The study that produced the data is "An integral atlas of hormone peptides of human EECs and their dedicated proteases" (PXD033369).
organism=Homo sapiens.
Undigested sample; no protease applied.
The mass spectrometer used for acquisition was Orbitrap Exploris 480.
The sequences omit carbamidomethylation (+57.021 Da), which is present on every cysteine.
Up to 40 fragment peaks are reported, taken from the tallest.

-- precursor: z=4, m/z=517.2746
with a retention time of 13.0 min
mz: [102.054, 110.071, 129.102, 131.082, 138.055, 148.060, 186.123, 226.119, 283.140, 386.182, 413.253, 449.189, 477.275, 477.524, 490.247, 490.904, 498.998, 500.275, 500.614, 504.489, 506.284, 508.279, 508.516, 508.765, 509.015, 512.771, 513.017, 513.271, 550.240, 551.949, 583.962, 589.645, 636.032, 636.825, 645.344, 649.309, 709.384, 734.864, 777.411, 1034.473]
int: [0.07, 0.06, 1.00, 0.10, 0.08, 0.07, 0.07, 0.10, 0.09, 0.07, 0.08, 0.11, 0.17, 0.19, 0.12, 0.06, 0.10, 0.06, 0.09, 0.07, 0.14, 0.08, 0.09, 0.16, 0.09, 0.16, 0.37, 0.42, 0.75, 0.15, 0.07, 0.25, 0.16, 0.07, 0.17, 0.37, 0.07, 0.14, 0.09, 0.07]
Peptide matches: {"GNKIGKPHTVPCKVTGRCG": "highly likely"}
Error: +0.9 ppm
Intensity explained: 58%
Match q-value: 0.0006
From protein: Small ribosomal subunit protein uS5 (RPS2, P15880)
Residues: 171-189
Taxon: Homo sapiens
Observed mass: 2065.069 Da
Order not fixed by the main ion series: G1-K3, G5-K6, P7-V10, P11-C12, G16-G19
Assignments: 550.24 y5 | 513.27 precursor-NH3⁴⁺ 13C | 513.02 precursor-NH3⁴⁺ | 649.31 y6 | 589.65 y16³⁺ | 645.34 b12²⁺ | 512.77 precursor-H2O⁴⁺ | 551.95 y15³⁺ | 734.86 y13²⁺ | 506.28 b14³⁺ | 490.25 y13³⁺ | 449.19 y4 | 283.14 b3-NH3 | 777.41 y7 | 413.25 b4 | 508.28 b10-NH3²⁺ | 709.38 b13²⁺ | 186.12 GK internal | 1034.47 y9 | 636.83 b12-NH3²⁺ | 110.07 H immonium